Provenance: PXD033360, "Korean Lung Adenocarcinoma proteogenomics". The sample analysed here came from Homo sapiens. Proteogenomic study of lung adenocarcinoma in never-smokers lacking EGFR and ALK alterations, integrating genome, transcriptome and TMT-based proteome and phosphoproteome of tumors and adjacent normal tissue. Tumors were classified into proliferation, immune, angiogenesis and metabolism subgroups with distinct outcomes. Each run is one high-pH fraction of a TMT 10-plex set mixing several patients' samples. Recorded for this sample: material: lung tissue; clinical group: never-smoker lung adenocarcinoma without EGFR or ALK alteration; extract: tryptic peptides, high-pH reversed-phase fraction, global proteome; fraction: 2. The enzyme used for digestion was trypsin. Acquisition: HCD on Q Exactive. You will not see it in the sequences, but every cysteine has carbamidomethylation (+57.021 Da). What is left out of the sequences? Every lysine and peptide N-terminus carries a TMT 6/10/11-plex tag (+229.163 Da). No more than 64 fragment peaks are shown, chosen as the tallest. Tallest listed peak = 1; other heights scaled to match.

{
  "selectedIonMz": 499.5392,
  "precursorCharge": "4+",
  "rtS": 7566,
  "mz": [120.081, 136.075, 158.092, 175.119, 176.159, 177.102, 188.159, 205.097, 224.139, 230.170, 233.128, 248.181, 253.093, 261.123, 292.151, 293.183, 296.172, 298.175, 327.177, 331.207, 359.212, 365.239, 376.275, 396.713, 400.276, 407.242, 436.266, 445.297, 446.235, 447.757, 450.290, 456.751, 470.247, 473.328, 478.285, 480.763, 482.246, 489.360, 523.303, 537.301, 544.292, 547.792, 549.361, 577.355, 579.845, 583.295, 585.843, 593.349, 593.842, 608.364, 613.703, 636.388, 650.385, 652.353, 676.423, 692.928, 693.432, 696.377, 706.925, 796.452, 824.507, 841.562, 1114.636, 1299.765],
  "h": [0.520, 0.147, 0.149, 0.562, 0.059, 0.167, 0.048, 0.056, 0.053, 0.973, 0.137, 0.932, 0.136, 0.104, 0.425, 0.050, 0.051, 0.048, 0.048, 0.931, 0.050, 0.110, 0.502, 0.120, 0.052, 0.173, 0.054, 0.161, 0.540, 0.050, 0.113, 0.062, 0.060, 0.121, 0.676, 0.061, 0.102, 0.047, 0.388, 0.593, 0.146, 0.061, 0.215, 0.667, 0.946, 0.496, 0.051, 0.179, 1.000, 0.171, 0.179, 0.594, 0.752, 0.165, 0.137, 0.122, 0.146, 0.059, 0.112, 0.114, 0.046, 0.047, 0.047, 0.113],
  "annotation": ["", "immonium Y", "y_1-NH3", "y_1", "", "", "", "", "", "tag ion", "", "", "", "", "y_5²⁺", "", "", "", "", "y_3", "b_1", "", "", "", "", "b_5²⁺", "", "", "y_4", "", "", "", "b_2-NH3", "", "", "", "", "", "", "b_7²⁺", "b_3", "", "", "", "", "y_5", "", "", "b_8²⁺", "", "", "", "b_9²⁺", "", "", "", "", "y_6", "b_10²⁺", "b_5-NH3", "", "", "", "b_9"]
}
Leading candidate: EQGLRPYLLIHDGVR (firm)
PTMs: only the fixed ones
Formula: C87[13C]4H148N25[15N]O24
Theoretical neutral mass: 1994.1264 Da
Mass error: +0.6 ppm
Explained intensity: 46%
Protein match: Phospholysine phosphohistidine inorganic pyrophosphate phosphatase (LHPP, Q9H008)